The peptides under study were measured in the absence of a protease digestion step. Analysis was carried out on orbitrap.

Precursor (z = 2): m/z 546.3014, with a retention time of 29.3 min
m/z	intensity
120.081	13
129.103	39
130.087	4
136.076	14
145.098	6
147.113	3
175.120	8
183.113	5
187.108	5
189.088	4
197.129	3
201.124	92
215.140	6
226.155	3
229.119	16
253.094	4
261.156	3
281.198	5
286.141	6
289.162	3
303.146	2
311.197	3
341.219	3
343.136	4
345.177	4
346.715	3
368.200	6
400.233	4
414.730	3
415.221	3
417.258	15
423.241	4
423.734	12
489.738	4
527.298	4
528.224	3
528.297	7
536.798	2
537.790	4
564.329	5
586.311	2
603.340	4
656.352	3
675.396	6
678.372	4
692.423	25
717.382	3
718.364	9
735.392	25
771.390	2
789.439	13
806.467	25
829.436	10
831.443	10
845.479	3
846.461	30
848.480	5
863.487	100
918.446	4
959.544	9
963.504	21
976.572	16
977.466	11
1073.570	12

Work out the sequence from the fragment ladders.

Precursor neutral mass is 1090.588 Da (m/z 546.3014, charge state 2+).

y ladder (C-terminus first), start = water + proton (19.018):
y1 147.113: +128.095 = K
y2 261.156: +114.043 = N
y3 417.258: +156.102 = R
y5 692.423: +275.165 = a gap (could be F + K, in either order)
y6 806.467: +114.044 = N
y7 863.487: +57.020 = G
y8 976.572: +113.085 = L/I
Mass difference, last y ion to MH+: 115.02 = D

b ladder, starting at 1.007 for a proton, read from the N-terminus:
b2 229.119: +228.112 = a gap (could be D + L/I, or E + V, or M + P, in either order)
b3 286.141: +57.022 = G
b ion 831.443: +545.302 = a gap, not read here
Difference between MH+ less water and the last b ion: 242.14 = a gap (could be E + L/I, or K + N, in either order)

These singly charged ions give only part of the sequence: DLGN(275.165 Da)RNK. L is written for L/I.

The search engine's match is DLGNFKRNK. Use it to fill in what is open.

- FK: calculated 275.163, observed 275.165
Total: 1090.588 Da calculated, 1090.588 Da from the precursor.

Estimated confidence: 99%
Peak labels: Imm-F 120.081 | y1-H2O+ 129.103 | y1-NH3+ 130.087 | y1+ 147.113 | a2+ 201.124 | b2+ 229.119 | y2+ 261.156 | b3+ 286.141 | y5++ 346.715 | y3-NH3+ 400.233 | y3+ 417.258 | y7-NH3++ 423.734 | precursor-NH3++ 537.790 | y5-NH3+ 675.396 | y5+ 692.423 | y6-NH3+ 789.439 | y6+ 806.467 | b7+ 831.443 | y7-NH3+ 846.461 | y7+ 863.487 | y8-NH3+ 959.544 | y8+ 976.572